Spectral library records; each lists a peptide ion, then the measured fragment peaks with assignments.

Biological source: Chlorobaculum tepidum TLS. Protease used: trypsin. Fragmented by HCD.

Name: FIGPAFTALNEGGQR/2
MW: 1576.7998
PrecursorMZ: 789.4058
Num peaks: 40
186.123 4
201.123 5
226.118 35 int GPA
233.164 44 a2
244.092 5 int NE
254.623 4
261.158 6 b2
268.165 5 int IGP
294.181 7
311.207 5
316.166 6 int PAF
328.164 6
345.191 17
373.187 9 int GPAF
417.220 25 y4
468.257 6 b5-H2O
470.308 20
474.234 6
520.254 4
527.259 7
546.263 12 y5
630.823 8 y12^2
631.880 4
650.331 5 y13-H2O^2
659.328 8 y13^2
660.305 31 y6
718.986 4
773.389 45 y7
844.426 66 y8
901.443 5
927.471 5 y9-H2O
945.473 100 y9
1075.508 5 y10-NH3
1092.542 68 y10
1163.578 28 y11
1163.713 5
1229.504 4
1260.633 24 y12
1299.659 5
1317.652 79 y13
Probability correct: 0.99

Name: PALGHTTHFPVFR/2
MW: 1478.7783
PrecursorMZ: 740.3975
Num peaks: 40
195.087 14 int GH
197.128 10 int PV
200.139 22
215.138 11
228.134 15
239.113 14 int HT
246.155 9
282.181 17 b3
322.187 10 y2
339.202 10 b4
416.250 18
448.266 22 a5
476.261 21 b5
501.281 10 y4-NH3
518.308 70 y4
559.297 11 b6-H2O
562.292 13 y9-H2O^2
571.298 25 y9^2
582.292 9
590.804 11 y10-H2O^2
599.809 33 y10^2
647.341 9 y11-H2O^2
656.350 29 y11^2
665.376 47 y5
673.355 9
691.869 21 y12^2
731.391 33 precursor-H2O^2
802.433 50 y6
815.413 12 b8
903.483 72 y7
915.486 9
934.490 10 a9
962.483 14 b9
986.517 9 y8-H2O
1004.530 100 y8
1029.511 13
1139.607 13
1141.589 34 y9
1198.610 55 y10
1311.695 11 y11
Probability correct: 0.99

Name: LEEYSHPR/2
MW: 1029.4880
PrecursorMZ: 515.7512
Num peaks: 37
183.546 4
185.756 4
197.128 6
201.122 5
202.719 5
215.139 58 a2
224.933 5
231.098 7
243.134 37 b2
244.165 5
245.981 13
255.145 9 y2-NH3
263.993 6
272.172 35 y2
338.108 6
385.683 14 y6-H2O^2
409.230 9 y3
443.962 5
450.203 17 y7-H2O^2
459.209 9 y7^2
483.769 7
484.259 11
496.262 24 y4
501.019 18
502.209 6
561.054 5
604.990 6
659.327 39 y5
670.395 7
770.363 13 y6-H2O
771.348 7 y6-NH3
788.368 100 y6
847.812 6
899.400 8 y7-H2O
917.409 34 y7
922.097 6
1001.617 7
Probability correct: 0.99